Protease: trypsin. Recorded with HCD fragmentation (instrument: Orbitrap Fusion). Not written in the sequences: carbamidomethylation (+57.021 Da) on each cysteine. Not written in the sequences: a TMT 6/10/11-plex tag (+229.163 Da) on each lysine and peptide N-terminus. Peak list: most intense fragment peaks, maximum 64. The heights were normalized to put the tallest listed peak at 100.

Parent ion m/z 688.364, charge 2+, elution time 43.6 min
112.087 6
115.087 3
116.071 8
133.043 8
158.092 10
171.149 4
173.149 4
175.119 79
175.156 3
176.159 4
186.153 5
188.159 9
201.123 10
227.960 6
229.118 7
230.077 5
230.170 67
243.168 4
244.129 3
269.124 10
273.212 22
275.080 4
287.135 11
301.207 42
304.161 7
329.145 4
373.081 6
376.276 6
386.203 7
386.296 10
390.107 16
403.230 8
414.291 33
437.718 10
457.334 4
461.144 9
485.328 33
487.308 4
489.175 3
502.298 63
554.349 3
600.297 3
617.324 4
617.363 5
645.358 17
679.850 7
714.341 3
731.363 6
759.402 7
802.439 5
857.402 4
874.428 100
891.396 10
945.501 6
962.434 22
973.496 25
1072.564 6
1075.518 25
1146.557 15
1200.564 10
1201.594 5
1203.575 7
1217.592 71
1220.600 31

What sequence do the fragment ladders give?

Given a precursor m/z of 688.364 and a charge of 2+, the neutral mass equals 1374.713 Da.

y series (read from the C-terminus; start 19.018, water plus a proton):
y1 175.119: +156.101 = R
y2 304.161: +129.042 = E
y3 403.230: +99.069 = V
y4 502.298: +99.068 = V
y5 617.324: +115.026 = D
y6 731.363: +114.039 = N
y7 891.396: +160.033 = C(+57.02)
y8 962.434: +71.038 = A
y9 1075.518: +113.084 = L/I
From the last y ion to the intact peptide (MH+): 300.20 = A with the terminal +229.16

Beginning at a proton (1.007), read the b ions from the N-terminus:
b1 301.207: +300.200 = A with the terminal +229.16
b2 414.291: +113.084 = L/I
b3 485.328: +71.037 = A
b4 645.358: +160.030 = C(+57.02)
b5 759.402: +114.044 = N
b6 874.428: +115.026 = D
b7 973.496: +99.068 = V
b8 1072.564: +99.068 = V
From: last b ion; to: whole peptide (MH+ - H2O); difference: 285.15 = tentatively E + R, or V + W, order unknown

The match is ALACNDVVER (calculated mass 1374.713 Da). These steps cannot tell L from I.

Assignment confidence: 99%
Ions assigned: 175.119 -> y1; 304.161 -> y2; 403.230 -> y3; 502.298 -> y4; 617.324 -> y5; 731.363 -> y6; 891.396 -> y7; 962.434 -> y8; 1075.518 -> y9; 301.207 -> b1; 414.291 -> b2; 485.328 -> b3; 645.358 -> b4; 759.402 -> b5; 874.428 -> b6; 973.496 -> b7; 1072.564 -> b8; 158.092 -> y1-NH3; 287.135 -> y2-NH3; 386.203 -> y3-NH3; 600.297 -> y5-NH3; 714.341 -> y6-NH3; 857.402 -> b6-NH3; 273.212 -> a1; 386.296 -> a2; 457.334 -> a3; 617.363 -> a4; 945.501 -> a7; 679.850 -> prec-NH3++; 201.123 -> internal VE-CO; 229.118 -> internal VE; 230.077 -> internal ND; 275.080 -> internal CN; 329.145 -> internal NDV; 390.107 -> internal CND; 461.144 -> internal ACND; 489.175 -> internal CNDV; 112.087 -> imm R-NH3; 133.043 -> imm C(cam); 230.170 -> cleaved tag